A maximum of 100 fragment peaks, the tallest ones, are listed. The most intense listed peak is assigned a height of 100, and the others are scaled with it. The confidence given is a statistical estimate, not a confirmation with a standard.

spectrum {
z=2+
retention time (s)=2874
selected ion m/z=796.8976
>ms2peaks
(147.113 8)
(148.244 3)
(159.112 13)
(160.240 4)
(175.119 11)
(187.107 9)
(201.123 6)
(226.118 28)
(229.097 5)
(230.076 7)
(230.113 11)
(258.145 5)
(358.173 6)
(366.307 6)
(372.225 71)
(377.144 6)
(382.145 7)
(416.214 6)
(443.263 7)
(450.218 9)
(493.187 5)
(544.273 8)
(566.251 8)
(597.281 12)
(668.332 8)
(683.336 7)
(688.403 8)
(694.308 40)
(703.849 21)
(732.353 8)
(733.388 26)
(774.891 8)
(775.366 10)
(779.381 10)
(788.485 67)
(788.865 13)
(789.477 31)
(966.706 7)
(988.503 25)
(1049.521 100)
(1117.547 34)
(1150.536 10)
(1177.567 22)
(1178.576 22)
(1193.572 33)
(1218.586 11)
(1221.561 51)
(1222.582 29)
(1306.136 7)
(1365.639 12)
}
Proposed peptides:
* SVTQQPGSEITAPQK plus a sodium ion in place of a proton (+21.982 Da), site not determined (40%)
* none of these (60%)
Annotated peaks: y1+ (147.113); a2+ (159.112); b2+ (187.107); y2-NH3+ (258.145); int TQQ (358.173); y3+ (372.225); b4+ (416.214); y4+ (443.263); b5+ (544.273); y13++ (703.849); y10+ (1049.521); b11+ (1150.536); a12+ (1193.572); b12+ (1221.561)

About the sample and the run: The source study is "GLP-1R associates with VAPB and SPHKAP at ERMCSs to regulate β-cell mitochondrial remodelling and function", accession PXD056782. Sample organism: Rattus norvegicus. Sample details: material: beta cell line (insulinoma cells); extract: anti-FLAG co-immunoprecipitate, on-bead tryptic digest. The enzyme used for digestion was trypsin. MS2 spectra: HCD, acquired on Q Exactive.